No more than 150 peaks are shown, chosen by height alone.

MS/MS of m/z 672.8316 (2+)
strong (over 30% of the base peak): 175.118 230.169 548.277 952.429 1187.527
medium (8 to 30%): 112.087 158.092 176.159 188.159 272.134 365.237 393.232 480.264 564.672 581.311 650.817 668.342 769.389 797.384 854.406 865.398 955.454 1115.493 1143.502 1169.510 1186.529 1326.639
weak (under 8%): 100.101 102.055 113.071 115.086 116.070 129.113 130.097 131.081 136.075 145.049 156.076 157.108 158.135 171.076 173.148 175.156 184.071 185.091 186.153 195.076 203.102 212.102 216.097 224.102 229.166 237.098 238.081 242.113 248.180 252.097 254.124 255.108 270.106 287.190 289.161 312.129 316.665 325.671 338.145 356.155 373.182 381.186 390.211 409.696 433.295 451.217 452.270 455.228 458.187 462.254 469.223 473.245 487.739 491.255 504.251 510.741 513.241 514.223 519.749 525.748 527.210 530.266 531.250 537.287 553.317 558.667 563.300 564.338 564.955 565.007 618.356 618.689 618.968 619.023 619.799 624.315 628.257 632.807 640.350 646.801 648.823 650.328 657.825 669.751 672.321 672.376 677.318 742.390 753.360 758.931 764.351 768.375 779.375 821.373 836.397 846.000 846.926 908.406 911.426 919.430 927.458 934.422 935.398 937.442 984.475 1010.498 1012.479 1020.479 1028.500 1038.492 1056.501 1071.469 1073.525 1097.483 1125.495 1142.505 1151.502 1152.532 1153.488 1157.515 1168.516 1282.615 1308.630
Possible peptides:
- (+229.16)-YSTSEGTTNR [almost certain]
Modified residues: a TMT 6/10/11-plex tag on the N-terminus
Theoretical neutral mass: 1343.6520 Da
Explained intensity: 53%
Order not shown by the fragments: none
Assignments:
mz,ion
102.06,imm(E)
112.09,imm(R-NH3)
129.11,imm(R)
136.08,imm(Y)
157.11,y1-H2O
158.09,y1-NH3
175.12,y1
185.09,TT-H2O internal
203.10,TT internal
216.10,TN internal
230.17,intact tag
272.13,y2-NH3
289.16,y2
365.24,a1
373.18,y3-NH3
390.21,y3
393.23,b1
452.27,a2
462.25,b2-H2O
473.25,y4-H2O
480.26,b2
491.26,y4
530.27,y5-H2O
531.25,y5-NH3
548.28,y5
553.32,a3
563.30,b3-H2O
581.31,b3
640.35,a4
650.33,b4-H2O
668.34,b4
677.32,y6
764.35,y7
769.39,a5
779.38,b5-H2O
797.38,b5
836.40,b6-H2O
854.41,b6
865.40,y8
927.46,a7
934.42,y9-H2O
935.40,y9-NH3
937.44,b7-H2O
952.43,y9
955.45,b7
1028.50,a8
1038.49,b8-H2O
1056.50,b8
1152.53,b9-H2O

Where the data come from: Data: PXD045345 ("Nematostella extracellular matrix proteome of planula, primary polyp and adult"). The biological material was derived from Nematostella vectensis. Proteins were subjected to digestion with trypsin. These spectra were measured on Q Exactive.